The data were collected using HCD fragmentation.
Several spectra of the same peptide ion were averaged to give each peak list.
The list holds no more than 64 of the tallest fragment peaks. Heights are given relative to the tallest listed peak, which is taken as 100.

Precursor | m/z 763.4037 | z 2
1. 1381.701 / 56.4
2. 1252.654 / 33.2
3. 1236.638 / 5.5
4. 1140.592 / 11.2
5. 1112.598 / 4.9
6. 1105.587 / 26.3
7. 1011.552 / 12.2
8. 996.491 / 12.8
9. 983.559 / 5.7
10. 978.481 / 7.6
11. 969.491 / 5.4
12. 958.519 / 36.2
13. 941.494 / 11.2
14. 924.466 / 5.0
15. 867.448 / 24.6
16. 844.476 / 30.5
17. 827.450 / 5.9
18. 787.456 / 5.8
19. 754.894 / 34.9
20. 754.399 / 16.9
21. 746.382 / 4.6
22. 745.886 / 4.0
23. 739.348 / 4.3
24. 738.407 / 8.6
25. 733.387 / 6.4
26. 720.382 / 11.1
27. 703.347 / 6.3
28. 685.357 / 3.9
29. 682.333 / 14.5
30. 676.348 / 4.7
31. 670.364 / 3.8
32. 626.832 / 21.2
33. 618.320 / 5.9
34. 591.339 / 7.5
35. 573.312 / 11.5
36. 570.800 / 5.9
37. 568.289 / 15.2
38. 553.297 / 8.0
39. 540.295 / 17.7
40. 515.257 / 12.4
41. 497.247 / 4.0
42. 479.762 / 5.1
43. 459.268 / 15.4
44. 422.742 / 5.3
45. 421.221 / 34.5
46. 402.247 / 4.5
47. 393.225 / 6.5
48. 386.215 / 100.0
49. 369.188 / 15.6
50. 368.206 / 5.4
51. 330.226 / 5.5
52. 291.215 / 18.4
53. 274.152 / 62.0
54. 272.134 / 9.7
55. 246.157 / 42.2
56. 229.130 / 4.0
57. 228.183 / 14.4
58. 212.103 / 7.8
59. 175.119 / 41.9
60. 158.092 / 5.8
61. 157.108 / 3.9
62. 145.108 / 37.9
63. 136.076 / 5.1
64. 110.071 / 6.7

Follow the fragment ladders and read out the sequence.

The uncharged mass of the precursor at m/z 763.4037 (2+) is 1524.793 Da.

The y ions, taken from the C-terminus, build up from water plus a proton (19.018):
y1 175.119: +156.101 = R
y3 386.215: +211.096 = a gap consistent with N + P
y4 515.257: +129.042 = E
y5 787.456: +272.199 = K(+144.10)
y6 844.476: +57.020 = G
y7 958.519: +114.043 = N
y8 1105.587: +147.068 = F
y9 1252.654: +147.067 = F
Gap from the last y ion to MH+: 273.15 = E with the terminal +144.10

b-ion ladder, read starting at the N-terminus, from a single proton (1.007):
b1 274.152: +273.145 = E with the terminal +144.10
b2 421.221: +147.069 = F
b3 568.289: +147.068 = F
b4 682.333: +114.044 = N
b5 739.348: +57.015 = G
b6 1011.552: +272.204 = K(+144.10)
b7 1140.592: +129.040 = E
Last b ion to whole peptide (MH+, less water): 367.20 = a gap (residues unknown)

What the steps support is [iTRAQ4plex]-EFFNGK[iTRAQ4plex]E{211.096}R; they leave the rest open.

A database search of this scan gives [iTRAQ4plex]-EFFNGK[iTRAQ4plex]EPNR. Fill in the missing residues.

Gap 211.096 -> PN (211.096)
The whole peptide comes to 1524.793 Da, against 1524.793 measured.

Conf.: 0.99
Peak labels:
whole tag: 145.108
y1-18: 157.108
y1-17: 158.092
y1: 175.119
internal-PN: 212.103
a1: 246.157
y2-17: 272.134
b1: 274.152
internal-GK[iTRAQ4plex]: 330.226
y3-18: 368.206
y3-17: 369.188
y3: 386.215
a2: 393.225
internal-K[iTRAQ4plex]E: 402.247
b2: 421.221
y6^2: 422.742
internal-GK[iTRAQ4plex]E: 459.268
y7^2: 479.762
y4-18: 497.247
y4: 515.257
a3: 540.295
y8^2: 553.297
b3: 568.289
b7^2: 570.800
internal-NGK[iTRAQ4plex]E: 573.312
internal-FNGK[iTRAQ4plex]: 591.339
y9-17^2: 618.320
y9^2: 626.832
b9^2: 676.348
b4: 682.333
b5: 739.348
parent-18^2: 754.399
parent-17^2: 754.894
y5: 787.456
y6-17: 827.450
y6: 844.476
y7-17: 941.494
y7: 958.519
a6: 983.559
b6: 1011.552
y8: 1105.587
a7: 1112.598
b7: 1140.592
y9: 1252.654